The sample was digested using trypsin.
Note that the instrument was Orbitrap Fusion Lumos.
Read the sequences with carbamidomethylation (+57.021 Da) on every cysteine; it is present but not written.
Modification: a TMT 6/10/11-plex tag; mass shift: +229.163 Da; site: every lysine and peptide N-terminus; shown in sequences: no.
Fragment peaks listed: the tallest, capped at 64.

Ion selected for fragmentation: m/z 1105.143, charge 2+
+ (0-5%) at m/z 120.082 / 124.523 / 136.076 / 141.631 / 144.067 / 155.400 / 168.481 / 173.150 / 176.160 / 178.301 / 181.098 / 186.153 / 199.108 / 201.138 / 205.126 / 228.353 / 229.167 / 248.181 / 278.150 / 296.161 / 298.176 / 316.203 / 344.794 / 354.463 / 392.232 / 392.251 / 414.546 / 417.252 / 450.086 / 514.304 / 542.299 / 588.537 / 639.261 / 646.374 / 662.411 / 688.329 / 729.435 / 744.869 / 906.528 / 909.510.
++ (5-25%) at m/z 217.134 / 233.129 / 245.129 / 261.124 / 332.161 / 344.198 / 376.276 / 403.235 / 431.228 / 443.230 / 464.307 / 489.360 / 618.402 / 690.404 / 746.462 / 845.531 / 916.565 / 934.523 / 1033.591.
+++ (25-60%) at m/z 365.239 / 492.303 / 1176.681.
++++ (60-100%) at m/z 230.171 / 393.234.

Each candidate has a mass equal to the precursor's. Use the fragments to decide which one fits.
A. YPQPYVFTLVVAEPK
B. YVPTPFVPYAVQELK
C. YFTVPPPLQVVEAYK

B. Matched ions (b and y): 2 for A, 12 for B and 3 for C.

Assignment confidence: 0.99
Explained peaks: 120.08: F immonium, 136.08: Y immonium, 181.10: internal PT-H2O, 199.11: internal PT, 217.13: internal PF-CO, 230.17: tag ion, 233.13: internal PY-CO, 245.13: internal PF, 261.12: internal PY, 278.15: internal PTP-H2O, 296.16: internal PTP, 298.18: internal VPT, 332.16: internal PYA, 344.20: internal PFV, 365.24: a1, 376.28: y1, 393.23: b1, 431.23: internal VPYA, 443.23: internal PTPF, 464.31: a2, 489.36: y2, 492.30: b2, 542.30: internal PTPFV, 618.40: y3, 662.41: a4, 688.33: internal PYAVQE, 690.40: b4, 729.44: y4-NH3, 746.46: y4, 845.53: y5, 906.53: a6, 916.57: y6, 934.52: b6, 1033.59: b7, 1176.68: y8